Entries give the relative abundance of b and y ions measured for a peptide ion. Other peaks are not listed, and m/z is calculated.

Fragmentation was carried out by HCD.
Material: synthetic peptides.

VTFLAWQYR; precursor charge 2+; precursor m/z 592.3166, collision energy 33
175.1190, 0.09 = y1+
201.1234, 0.22 = b2+
338.1823, 0.09 = y2+
348.1918, 0.07 = b3+
418.7243, 0.01 = y6++
461.2758, 0.03 = b4+
466.2408, 0.14 = y3+
492.2585, 0.02 = y7++
532.3130, 0.02 = b5+
652.3202, 0.56 = y4+
723.3573, 1.00 = y5+
836.4413, 0.48 = y6+
983.5098, 0.51 = y7+
1084.5575, 0.12 = y8+

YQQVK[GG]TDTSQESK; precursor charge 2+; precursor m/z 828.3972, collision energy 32
234.1448, 0.34 = y2+
292.1292, 0.81 = b2+
363.1874, 0.10 = y3+
420.1878, 0.51 = b3+
491.2460, 0.09 = y4+
519.2562, 0.22 = b4+
578.2780, 0.18 = y5+
679.3257, 0.36 = y6+
794.3527, 0.29 = y7+
895.4003, 1.00 = y8+
1137.5382, 0.95 = y9+
1236.6067, 0.49 = y10+
1364.6652, 0.25 = y11+

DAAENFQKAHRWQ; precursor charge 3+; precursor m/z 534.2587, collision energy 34
147.0764, 0.07 = y1+
187.0713, 0.96 = b2+
258.1085, 0.17 = b3+
313.6615, 0.04 = y4++
333.1557, 0.10 = y2+
349.1801, 0.02 = y5++
387.1510, 0.02 = b4+
413.2275, 0.08 = y6++
477.2568, 0.06 = y7++
489.2568, 0.23 = y3+
501.1940, 0.01 = b5+
550.7911, 0.24 = y8++
607.8125, 0.50 = y9++
626.3157, 0.36 = y4+
634.8102, 0.05 = b11++
672.3338, 0.52 = y10++
697.3528, 0.40 = y5+
707.8524, 1.00 = y11++
743.3709, 0.04 = y12++
825.4478, 0.20 = y6+
953.5064, 0.09 = y7+
1100.5748, 0.02 = y8+

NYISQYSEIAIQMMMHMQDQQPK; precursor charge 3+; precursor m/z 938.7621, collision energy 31
147.1128, 0.15 = y1+
244.1656, 0.64 = y2+
278.1135, 1.00 = b2+
372.2242, 0.05 = y3+
391.1976, 0.79 = b3+
500.2827, 0.22 = y4+
506.2375, 0.05 = y8++
615.3097, 0.10 = y5+
743.3682, 0.12 = y6+
769.3515, 0.06 = b6+
823.3695, 0.12 = y13++
858.8881, 0.12 = y14++
874.4088, 0.26 = y7+
915.4301, 0.09 = y15++
1011.4677, 0.31 = y8+
1023.4674, 0.28 = y17++
1104.9990, 0.19 = y18++
1142.5082, 0.18 = y9+
1212.5444, 0.25 = y20++
1273.5486, 0.25 = y10+
1404.5891, 0.24 = y11+
1532.6477, 0.26 = y12+
1645.7317, 0.12 = y13+
1716.7688, 0.18 = y14+

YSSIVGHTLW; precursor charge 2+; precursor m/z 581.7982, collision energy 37
205.0972, 1.00 = y1+
251.1026, 0.27 = b2+
318.1812, 0.06 = y2+
338.1347, 0.07 = b3+
423.2112, 0.08 = b8++
556.2878, 0.13 = y4+
613.3093, 0.16 = y5+
712.3777, 0.23 = y6+
845.4152, 0.06 = b8+
912.4938, 0.12 = y8+
999.5258, 0.09 = y9+

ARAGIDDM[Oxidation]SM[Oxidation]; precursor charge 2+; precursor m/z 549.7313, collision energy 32
166.0532, 0.74 = y1+
228.1455, 0.08 = b2+
253.0853, 0.61 = y2+
299.1826, 0.04 = b3+
350.1747, 0.04 = b7++
356.2041, 0.05 = b4+
400.1207, 0.05 = y3+
423.6924, 0.06 = b8++
469.2881, 0.20 = b5+
515.1476, 0.02 = y4+
584.3151, 0.36 = b6+
630.1746, 0.02 = y5+
699.3420, 1.00 = b7+
846.3774, 0.38 = b8+
871.3172, 0.02 = y8+
933.4095, 0.22 = b9+

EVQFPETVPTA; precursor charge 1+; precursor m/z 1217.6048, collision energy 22
288.1554, 0.01 = y3+
357.1768, 0.02 = b3+
387.2238, 0.01 = y4+
504.2453, 0.05 = b4+
714.3668, 0.20 = y7+
730.3406, 0.02 = b6+
831.3883, 0.10 = b7+
861.4352, 0.06 = y8+
930.4567, 1.00 = b8+
989.4938, 0.04 = y9+
1128.5571, 0.02 = b10+

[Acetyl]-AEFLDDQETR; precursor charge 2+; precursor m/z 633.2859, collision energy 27
175.1190, 0.09 = y1+
243.0975, 0.45 = b2+
276.1666, 0.11 = y2+
390.1660, 0.65 = b3+
405.2092, 0.10 = y3+
438.7065, 0.04 = y7++
503.2500, 0.16 = b4+
512.2407, 0.21 = y8++
533.2678, 0.11 = y4+
576.7620, 0.05 = y9++
648.2947, 0.24 = y5+
763.3217, 1.00 = y6+
876.4058, 0.60 = y7+
1023.4742, 0.21 = y8+
1152.5167, 0.02 = y9+

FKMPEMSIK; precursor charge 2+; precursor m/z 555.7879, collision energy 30
147.1128, 0.08 = y1+
260.1969, 0.04 = y2+
276.1707, 0.44 = b2+
347.2289, 0.06 = y3+
352.6860, 0.02 = y6++
407.2112, 0.35 = b3+
478.2694, 0.09 = y4+
482.2537, 0.16 = y8++
607.3120, 0.04 = y5+
704.3647, 1.00 = y6+
835.4052, 0.98 = y7+
963.5002, 0.04 = y8+

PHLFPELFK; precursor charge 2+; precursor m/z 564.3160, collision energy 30
147.1128, 0.14 = y1+
235.1190, 1.00 = b2+
294.1812, 0.18 = y2+
348.2030, 0.12 = b3+
407.2653, 0.10 = y3+
495.2714, 0.08 = b4+
515.7897, 0.71 = y8++
536.3079, 0.02 = y4+
633.3607, 0.36 = y5+
721.3668, 0.08 = b6+
780.4291, 0.42 = y6+
834.4509, 0.11 = b7+
893.5131, 0.59 = y7+
981.5193, 0.04 = b8+
1030.5720, 0.07 = y8+

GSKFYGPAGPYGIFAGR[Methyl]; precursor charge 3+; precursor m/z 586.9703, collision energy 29
189.1346, 0.06 = y1+
232.6344, 0.04 = y4++
246.1561, 0.09 = y2+
273.1557, 0.03 = b3+
289.1765, 0.01 = y5++
317.1932, 0.23 = y3+
369.1845, 0.04 = b7++
420.2242, 0.05 = b4+
433.2138, 0.03 = b9++
447.7452, 0.39 = y8++
464.2616, 0.91 = y4+
476.2560, 0.09 = y9++
481.7402, 0.03 = b10++
560.3009, 0.07 = y11++
577.3456, 0.26 = y5+
583.2875, 0.11 = b5+
588.8116, 0.08 = y12++
591.7825, 0.01 = b12++
634.3671, 1.00 = y6+
640.3090, 0.18 = b6+
797.4304, 0.43 = y7+
808.3988, 0.14 = b8+
865.4203, 0.29 = b9+
894.4832, 0.27 = y8+
951.5047, 0.17 = y9+
1022.5418, 0.07 = y10+
1125.5364, 0.03 = b11+
1182.5579, 0.09 = b12+
1295.6418, 0.01 = b13+

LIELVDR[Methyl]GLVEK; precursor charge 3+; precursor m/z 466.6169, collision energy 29
147.1128, 0.09 = y1+
227.1754, 0.12 = b2+
276.1554, 0.08 = y2+
356.2180, 0.03 = b3+
358.2267, 0.02 = y6++
375.2238, 0.04 = y3+
415.7402, 0.02 = y7++
465.2744, 0.08 = y8++
521.8164, 0.20 = y9++
545.3293, 0.01 = y5+
586.3377, 1.00 = y10++
642.8797, 0.30 = y11++
715.4461, 0.03 = y6+
830.4730, 0.03 = y7+
910.5356, 0.02 = b8+
929.5414, 0.05 = y8+
1042.6255, 0.02 = y9+